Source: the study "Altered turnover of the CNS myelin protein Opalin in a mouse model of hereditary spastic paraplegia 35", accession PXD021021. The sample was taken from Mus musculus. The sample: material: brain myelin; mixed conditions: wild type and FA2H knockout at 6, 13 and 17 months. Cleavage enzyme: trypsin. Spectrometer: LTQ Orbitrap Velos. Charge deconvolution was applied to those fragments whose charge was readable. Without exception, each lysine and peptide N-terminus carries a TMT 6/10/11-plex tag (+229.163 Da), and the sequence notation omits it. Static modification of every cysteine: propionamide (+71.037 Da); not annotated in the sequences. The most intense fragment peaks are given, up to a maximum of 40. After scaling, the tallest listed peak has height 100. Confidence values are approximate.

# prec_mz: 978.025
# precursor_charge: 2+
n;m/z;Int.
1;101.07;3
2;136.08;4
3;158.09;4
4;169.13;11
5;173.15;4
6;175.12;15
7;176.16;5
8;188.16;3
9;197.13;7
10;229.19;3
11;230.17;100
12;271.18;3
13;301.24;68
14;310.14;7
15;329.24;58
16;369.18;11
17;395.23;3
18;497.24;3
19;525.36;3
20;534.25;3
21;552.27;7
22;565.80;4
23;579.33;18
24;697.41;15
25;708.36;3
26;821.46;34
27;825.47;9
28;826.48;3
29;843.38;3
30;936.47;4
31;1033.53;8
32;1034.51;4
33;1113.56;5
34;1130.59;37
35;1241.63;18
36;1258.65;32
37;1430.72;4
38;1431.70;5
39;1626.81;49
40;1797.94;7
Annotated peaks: 230.17 cleaved tag | 301.24 a1 | 329.24 b1 | 1626.81 y14 | 1130.59 y9 | 821.46 y6 | 1258.65 y10 | 579.33 y4 | 1241.63 y10-NH3 | 697.41 b5 | 175.12 y1 | 369.18 PVGD internal | 169.13 PV-CO internal | 825.47 b6 | 1033.53 y8 | 310.14 PPD internal | 552.27 PPDIE internal | 197.13 PV internal | 1113.56 y9-NH3 | 565.80 y9++ | 136.08 Y immonium | 158.09 y1-NH3 | 936.47 y7 | 497.24 PVGDQ internal | 525.36 b3 | 101.07 Q immonium | 271.18 y2-NH3
Peptide call: VPVGDQPPDIEYQIR [very strong]
Modifications: only the fixed ones
Chemical formula: C85[13C]4H140N21[15N]O27
Share of listed intensity explained: 91%
Cleavages seen: 9 of 14
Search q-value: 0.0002
Source protein: Dynamin-3 (Dnm3, Q8BZ98)
Location: 143-157
Protein's organism: Mus musculus
Neutral mass: 1954.035 Da